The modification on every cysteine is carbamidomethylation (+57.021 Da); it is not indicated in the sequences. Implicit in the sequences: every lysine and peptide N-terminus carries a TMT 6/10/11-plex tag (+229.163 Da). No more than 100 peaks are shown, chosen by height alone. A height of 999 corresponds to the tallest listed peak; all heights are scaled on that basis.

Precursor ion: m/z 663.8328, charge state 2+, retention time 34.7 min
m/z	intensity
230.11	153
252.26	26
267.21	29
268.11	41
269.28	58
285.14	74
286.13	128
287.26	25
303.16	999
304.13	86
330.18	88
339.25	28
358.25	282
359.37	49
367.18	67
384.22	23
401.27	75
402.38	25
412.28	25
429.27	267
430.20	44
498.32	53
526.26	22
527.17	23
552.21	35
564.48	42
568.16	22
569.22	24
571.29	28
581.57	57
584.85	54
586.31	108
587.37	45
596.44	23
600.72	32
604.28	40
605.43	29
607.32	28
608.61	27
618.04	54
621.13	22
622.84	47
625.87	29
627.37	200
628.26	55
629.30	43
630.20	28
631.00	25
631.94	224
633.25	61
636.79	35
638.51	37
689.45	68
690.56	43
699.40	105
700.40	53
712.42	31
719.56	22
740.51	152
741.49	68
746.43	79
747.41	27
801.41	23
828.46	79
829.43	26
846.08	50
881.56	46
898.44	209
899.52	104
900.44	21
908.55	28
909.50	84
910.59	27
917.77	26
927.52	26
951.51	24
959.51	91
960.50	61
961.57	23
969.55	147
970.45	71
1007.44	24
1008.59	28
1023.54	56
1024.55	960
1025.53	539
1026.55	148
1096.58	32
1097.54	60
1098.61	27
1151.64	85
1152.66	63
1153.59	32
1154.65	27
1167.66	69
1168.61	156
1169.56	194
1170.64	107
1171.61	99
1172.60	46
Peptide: QAPYGYDQR
Certainty: confident, 99%
Modifications: only the fixed ones | Chemical formula: C56[13C]4H88N15[15N]O18 | Matched intensity: 50% | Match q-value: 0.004 | Protein match: Gfo/Idh/MocA-like oxidoreductase N-terminal domain-containing protein (PECAL_4P16370, A0A8J2SP02) | Protein positions: 272-280 | Order not fixed by the main ion series: Q8-R9
Fragment matches: 286.13 = y2-NH3 | 303.16 = y2 | 330.18 = a1 | 358.25 = b1 | 359.37 = b1 isotope | 412.28 = b2-NH3 | 429.27 = b2 | 430.20 = b2 isotope | 498.32 = a3 | 526.26 = b3 | 689.45 = b4 | 746.43 = b5 | 747.41 = b5 isotope | 801.41 = y6 | 898.44 = y7 | 899.52 = y7 isotope | 909.50 = b6 | 910.59 = b6 isotope | 951.51 = y8-H2O | 969.55 = y8 | 970.45 = y8 isotope | 1024.55 = b7 | 1025.53 = b7 isotope

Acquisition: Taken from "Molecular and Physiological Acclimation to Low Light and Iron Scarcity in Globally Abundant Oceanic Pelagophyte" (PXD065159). Source species: Pelagomonas calceolata. Cell pellets lysed, proteins reduced, alkylated, trypsin digested, C18 desalted, TMT10plex labelled with pooled reference channels, five sets fractionated by high-pH C18 and analysed on an LTQ Orbitrap Velos. Sample conditions: strain: CCMP1756; material: cells; medium: Aquil synthetic seawater; mixed conditions: iron replete, deplete and resupply at high and low light, day and night, plus pooled reference; fraction: 3. Peptides were generated by digestion with trypsin. Data were collected with CID fragmentation on LTQ Orbitrap Velos. Fragment tolerance: 0.5 m/z.